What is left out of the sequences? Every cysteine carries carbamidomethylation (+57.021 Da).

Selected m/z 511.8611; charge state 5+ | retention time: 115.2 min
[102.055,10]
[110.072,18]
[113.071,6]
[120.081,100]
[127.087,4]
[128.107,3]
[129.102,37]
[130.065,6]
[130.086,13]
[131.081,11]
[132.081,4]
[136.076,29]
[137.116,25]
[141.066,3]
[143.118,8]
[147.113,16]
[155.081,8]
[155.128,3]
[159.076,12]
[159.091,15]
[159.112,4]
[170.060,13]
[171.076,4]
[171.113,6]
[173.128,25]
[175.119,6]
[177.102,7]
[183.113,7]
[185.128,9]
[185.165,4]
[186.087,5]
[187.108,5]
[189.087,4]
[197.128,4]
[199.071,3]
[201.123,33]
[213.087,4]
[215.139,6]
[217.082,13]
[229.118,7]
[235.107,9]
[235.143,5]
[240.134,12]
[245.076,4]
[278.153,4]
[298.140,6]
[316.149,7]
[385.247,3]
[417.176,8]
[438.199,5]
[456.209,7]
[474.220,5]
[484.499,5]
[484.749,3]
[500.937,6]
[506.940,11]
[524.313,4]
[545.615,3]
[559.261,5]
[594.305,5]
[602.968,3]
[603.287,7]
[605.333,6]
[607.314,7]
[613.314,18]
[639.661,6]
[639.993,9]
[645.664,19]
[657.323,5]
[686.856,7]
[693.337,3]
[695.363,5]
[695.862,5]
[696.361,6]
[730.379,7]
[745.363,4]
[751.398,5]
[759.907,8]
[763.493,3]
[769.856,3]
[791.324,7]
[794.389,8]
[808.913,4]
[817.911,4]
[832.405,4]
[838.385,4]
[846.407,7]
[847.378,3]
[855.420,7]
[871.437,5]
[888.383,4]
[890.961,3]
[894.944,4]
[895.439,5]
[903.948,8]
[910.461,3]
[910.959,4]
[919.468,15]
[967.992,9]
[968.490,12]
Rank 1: GTVTDFPGFDERADAETLRKAMK
Probability correct: 90%
Also possible: -
Modifications: none
Precursor mass error: +8.0 ppm
Protein: Annexin A5 (ANXA5, P08758)
Position in protein: 7-29
Organism: Homo sapiens
Precursor neutral mass: 2554.269 Da
Fragment matches:
120.081	immonium F
129.102	y_1-H2O+
645.664	y_17+++
613.314	y_16+++
147.113	y_1+
919.468	y_16++
130.086	y_1-NH3+
968.490	y_17++ isotope
240.134	b_3-H2O+
159.076	b_2+
131.081	a_2+
506.940	y_13+++
102.055	immonium E
967.992	y_17++
759.907	y_13++
417.176	int DFPG
316.149	int VTD
456.209	b_5-H2O+
298.140	int VTD-H2O
594.305	y_15+++
751.398	y_13-NH3++
474.220	b_5+
808.913	y_14-NH3++
910.959	y_16-NH3++
278.153	y_2+
910.461	y_16-H2O++
890.961	y_15++
141.066	b_2-H2O+

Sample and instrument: The sample under study is from Homo sapiens. The sample: material: breast tumour tissue (FFPE) spiked with super-SILAC mix. Protease for the digest: trypsin. Fragment ions were generated by HCD.